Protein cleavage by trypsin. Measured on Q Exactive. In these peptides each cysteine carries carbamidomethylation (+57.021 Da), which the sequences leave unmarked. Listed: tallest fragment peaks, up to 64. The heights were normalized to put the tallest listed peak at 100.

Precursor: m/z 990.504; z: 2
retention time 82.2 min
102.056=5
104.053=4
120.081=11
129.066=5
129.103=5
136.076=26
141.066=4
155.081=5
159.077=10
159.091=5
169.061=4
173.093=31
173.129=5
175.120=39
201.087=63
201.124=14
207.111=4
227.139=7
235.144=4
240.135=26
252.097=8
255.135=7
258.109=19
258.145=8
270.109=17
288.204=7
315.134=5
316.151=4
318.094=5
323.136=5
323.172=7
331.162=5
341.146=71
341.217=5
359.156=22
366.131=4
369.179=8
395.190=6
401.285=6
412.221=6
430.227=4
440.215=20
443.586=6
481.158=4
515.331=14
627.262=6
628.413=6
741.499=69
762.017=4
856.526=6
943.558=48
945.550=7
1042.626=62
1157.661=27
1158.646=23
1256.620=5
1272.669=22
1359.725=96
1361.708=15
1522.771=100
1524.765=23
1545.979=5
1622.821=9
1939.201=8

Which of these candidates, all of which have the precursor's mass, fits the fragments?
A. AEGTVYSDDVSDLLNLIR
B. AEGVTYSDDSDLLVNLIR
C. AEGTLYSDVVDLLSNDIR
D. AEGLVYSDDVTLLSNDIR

Candidate A, AEGTVYSDDVSDLLNLIR. Compare the matched b and y ions: 16 for A, 11 for B, 5 for C and 4 for D.

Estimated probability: 99%
Peaks accounted for:
- 102.056: imm E
- 136.076: imm Y
- 141.066: internal-GT-H2O
- 159.077: internal-GT
- 173.093: a2
- 173.129: internal-TV-CO
- 175.120: y1
- 201.087: b2
- 201.124: internal-TV
- 240.135: internal-GTV-H2O
- 258.109: b3
- 258.145: internal-GTV
- 288.204: y2
- 316.151: internal-SDL
- 318.094: internal-SDD
- 331.162: a4
- 341.146: b4-H2O
- 341.217: internal-LLN
- 359.156: b4
- 366.131: internal-YSD
- 401.285: y3
- 440.215: b5-H2O
- 481.158: internal-YSDD
- 515.331: y4
- 628.413: y5
- 741.499: y6
- 856.526: y7
- 943.558: y8
- 1042.626: y9
- 1157.661: y10
- 1272.669: y11
- 1359.725: y12
- 1522.771: y13